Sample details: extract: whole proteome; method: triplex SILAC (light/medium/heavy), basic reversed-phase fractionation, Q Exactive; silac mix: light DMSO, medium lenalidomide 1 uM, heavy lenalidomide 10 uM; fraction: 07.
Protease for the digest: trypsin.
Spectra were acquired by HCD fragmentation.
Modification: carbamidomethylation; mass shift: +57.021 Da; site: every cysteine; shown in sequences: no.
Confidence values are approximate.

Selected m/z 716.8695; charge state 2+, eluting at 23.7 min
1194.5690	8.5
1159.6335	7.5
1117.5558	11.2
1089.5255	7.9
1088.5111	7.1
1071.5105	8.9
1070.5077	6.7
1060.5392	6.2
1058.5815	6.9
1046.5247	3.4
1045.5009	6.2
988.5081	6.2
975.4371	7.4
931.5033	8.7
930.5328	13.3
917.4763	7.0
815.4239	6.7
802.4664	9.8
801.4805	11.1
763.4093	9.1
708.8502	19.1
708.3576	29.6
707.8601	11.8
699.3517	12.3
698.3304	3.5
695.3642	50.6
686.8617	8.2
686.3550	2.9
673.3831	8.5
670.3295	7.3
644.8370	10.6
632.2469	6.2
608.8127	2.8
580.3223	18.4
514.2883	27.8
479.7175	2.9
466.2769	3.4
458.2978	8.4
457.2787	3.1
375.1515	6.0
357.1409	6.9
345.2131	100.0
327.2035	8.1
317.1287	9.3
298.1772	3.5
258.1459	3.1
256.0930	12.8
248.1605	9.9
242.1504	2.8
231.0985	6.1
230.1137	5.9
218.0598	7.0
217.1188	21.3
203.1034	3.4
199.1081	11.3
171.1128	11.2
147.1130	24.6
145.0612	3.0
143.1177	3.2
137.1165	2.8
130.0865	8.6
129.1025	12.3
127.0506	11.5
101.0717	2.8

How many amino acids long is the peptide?
12 residues.

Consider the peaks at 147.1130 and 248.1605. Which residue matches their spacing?
The peaks are 101.0475 apart, matching threonine (T) with residue mass 101.0477.

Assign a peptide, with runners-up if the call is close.
[+43.0058]-TETQEKNTLPTK
Reliability: very strong, 99%

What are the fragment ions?
imm Q (101.07); y(1)-H2O (129.10); y(1)-NH3 (130.09); b(1) (145.06); y(1) (147.11); internal PT-CO (171.11); internal PT (199.11); internal ET-CO (203.10); internal TQ (230.11); internal ET (231.10); y(2) (248.16); b(2)-H2O (256.09); internal EK (258.15); y(3)-H2O (327.20); y(3) (345.21); b(3)-H2O (357.14); b(3) (375.15); internal KNTL (457.28); y(4) (458.30); b(8)-NH3++ (479.72); y(10)++ (580.32); b(5) (632.25); y(11)++ (644.84); y(6) (673.38); prec-H2O++ (707.86); prec-NH3++ (708.36); y(7) (801.48); y(8) (930.53); b(8) (975.44); y(9) (1058.58); b(9)-H2O (1070.51); b(9)-NH3 (1071.51); b(9) (1088.51); y(10) (1159.63)

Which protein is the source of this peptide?
Thymosin beta-10 (TMSB10, P63313), residues 21 to 32.

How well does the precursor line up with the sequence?
Calc. m/z 716.8675, error +2.7 ppm.

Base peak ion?
The peak at m/z 345.2131 is assigned to y(3), which represents the last 3 residues (PTK), charge 1+.

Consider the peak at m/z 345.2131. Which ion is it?
The ion observed at m/z 345.2131 is y(3). It represents the last 3 residues (PTK), charge 1+.